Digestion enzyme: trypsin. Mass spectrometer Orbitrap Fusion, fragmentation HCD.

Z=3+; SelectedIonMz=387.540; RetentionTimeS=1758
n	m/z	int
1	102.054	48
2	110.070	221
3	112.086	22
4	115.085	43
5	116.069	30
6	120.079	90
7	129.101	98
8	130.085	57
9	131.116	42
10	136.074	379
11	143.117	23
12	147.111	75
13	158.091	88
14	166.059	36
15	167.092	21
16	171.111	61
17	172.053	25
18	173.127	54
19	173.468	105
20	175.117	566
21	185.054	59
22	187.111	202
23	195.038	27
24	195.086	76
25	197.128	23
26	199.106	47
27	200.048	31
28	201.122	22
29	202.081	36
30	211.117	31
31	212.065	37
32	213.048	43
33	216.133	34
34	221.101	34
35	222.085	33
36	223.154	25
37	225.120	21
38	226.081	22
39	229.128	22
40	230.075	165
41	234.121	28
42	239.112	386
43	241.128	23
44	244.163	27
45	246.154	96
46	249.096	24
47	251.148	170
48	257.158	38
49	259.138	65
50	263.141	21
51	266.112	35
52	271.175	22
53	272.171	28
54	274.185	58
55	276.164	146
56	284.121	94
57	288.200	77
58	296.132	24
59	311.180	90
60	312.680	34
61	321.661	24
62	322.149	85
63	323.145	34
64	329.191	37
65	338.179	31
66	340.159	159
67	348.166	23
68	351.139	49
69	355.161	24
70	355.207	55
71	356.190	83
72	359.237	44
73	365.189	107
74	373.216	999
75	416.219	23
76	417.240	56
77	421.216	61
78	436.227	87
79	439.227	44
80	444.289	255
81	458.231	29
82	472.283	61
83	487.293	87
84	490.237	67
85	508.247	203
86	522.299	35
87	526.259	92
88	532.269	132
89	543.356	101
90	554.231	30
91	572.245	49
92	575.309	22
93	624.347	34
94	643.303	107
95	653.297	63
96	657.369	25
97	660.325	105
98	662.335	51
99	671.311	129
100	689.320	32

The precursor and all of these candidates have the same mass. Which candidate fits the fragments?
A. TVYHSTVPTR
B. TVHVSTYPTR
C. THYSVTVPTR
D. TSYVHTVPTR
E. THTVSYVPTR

Final answer: E, THTVSYVPTR.

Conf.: 99%
Ions assigned: Imm-H (110.070), Imm-R-NH3 (112.086), Imm-Y (136.074), y1-NH3 (158.091), int PT-CO (171.111), int TV-CO (173.127), y1 (175.117), y3++ (187.111), int VP (197.128), int PT (199.106), int TV (201.122), a2 (211.117), b2-H2O (221.101), b2 (239.112), y2-NH3 (259.138), y2 (276.164), b3-H2O (322.149), int HTV (338.179), b3 (340.159), y3-H2O (355.207), y3-NH3 (356.190), y3 (373.216), b4-H2O (421.216), b4 (439.227), y4 (472.283), b5-H2O (508.247), b5 (526.259), b6-H2O (671.311), b6 (689.320)